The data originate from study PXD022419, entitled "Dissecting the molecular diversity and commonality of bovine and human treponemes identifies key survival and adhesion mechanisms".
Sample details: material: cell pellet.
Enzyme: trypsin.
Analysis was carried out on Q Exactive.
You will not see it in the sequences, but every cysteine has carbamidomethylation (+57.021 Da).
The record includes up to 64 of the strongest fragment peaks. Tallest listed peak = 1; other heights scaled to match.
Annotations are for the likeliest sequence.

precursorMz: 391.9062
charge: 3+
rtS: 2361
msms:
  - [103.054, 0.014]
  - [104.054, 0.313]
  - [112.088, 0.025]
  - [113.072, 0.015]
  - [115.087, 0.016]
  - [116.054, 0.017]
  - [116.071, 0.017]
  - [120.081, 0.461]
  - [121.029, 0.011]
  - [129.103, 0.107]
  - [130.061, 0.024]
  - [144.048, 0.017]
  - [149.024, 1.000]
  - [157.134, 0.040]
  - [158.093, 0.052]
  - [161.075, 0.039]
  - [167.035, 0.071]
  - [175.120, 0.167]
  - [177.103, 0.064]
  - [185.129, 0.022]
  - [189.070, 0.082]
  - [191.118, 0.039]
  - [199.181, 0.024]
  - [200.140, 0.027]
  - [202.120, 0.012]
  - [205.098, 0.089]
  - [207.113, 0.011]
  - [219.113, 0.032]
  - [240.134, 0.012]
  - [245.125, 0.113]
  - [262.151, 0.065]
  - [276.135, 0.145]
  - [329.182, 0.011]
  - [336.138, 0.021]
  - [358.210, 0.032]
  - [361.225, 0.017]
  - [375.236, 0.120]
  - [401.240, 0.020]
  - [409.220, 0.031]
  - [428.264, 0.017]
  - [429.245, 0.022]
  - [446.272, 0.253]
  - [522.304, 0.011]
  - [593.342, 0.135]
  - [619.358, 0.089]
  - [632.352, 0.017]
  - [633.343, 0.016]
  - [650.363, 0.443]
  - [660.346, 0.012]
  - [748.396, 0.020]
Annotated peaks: y1 +R at 175.120 | y3 +SF at 409.220 | y4 +L at 522.304 | y5 +P at 619.358 | y6 +E at 748.396 | y1-NH3 at 158.093 | a2 at 199.181 | imm R-NH3 at 112.088 | imm F at 120.081
Putative peptide: LIAKEPLSFR
Confidence: 95%
Modifications: none; Calculated monoisotopic mass: 1172.6917 Da; Protein: Purine permease (FUT82_13435, A0A0B7GWW9); Stretches of unproven order: L1-K4, S8-F9
Further peaks fit a co-eluting peptide: MGFAISR (2+), giving b2 at 189.070 | y2 at 262.151 | b3 at 336.138 | y3 at 375.236 | y4 at 446.272 | y5 at 593.342 | y6 at 650.363